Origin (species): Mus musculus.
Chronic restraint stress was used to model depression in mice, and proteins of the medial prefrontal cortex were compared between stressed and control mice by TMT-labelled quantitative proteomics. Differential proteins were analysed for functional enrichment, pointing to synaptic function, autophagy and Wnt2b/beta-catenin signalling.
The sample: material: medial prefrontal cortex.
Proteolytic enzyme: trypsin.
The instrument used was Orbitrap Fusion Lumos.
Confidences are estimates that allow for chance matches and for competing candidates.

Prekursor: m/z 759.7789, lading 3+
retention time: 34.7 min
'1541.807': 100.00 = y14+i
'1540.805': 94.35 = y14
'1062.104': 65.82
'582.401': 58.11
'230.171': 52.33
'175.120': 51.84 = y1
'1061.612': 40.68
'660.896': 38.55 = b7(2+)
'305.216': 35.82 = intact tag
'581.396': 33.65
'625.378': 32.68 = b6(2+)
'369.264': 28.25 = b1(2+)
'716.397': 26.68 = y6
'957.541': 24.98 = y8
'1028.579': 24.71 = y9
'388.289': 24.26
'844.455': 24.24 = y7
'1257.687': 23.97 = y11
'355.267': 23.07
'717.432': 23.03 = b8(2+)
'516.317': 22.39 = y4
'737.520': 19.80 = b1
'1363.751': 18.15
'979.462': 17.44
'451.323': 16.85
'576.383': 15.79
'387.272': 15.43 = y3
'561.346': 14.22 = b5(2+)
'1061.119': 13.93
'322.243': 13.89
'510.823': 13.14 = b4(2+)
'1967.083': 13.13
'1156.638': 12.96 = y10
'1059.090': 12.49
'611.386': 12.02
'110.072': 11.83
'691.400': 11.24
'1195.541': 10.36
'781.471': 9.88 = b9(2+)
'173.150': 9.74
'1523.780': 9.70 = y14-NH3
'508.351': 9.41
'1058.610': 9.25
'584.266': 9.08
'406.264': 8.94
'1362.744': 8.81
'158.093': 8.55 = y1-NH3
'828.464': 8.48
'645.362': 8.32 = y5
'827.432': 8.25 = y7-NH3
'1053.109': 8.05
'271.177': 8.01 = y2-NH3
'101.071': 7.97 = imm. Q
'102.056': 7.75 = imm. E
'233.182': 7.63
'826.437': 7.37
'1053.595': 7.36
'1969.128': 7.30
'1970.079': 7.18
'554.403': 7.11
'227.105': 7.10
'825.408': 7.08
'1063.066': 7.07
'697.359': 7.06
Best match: [+304.2071]-K[+304.2071]PGETQALQAEEVLR
How sure: 99%
Modified residues: a TMTpro tag on the N-terminus and a TMTpro tag on K1
Formula: C87[13C]14H171N23[15N]4O31
Precursor mass error: +7.2 ppm
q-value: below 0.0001
Protein: Receptor-type tyrosine-protein phosphatase R (Ptprr, Q62132)
Species: Mus musculus
Precursor neutral mass: 2276.315 Da
Order taken from the database: P2-E4, V13-L14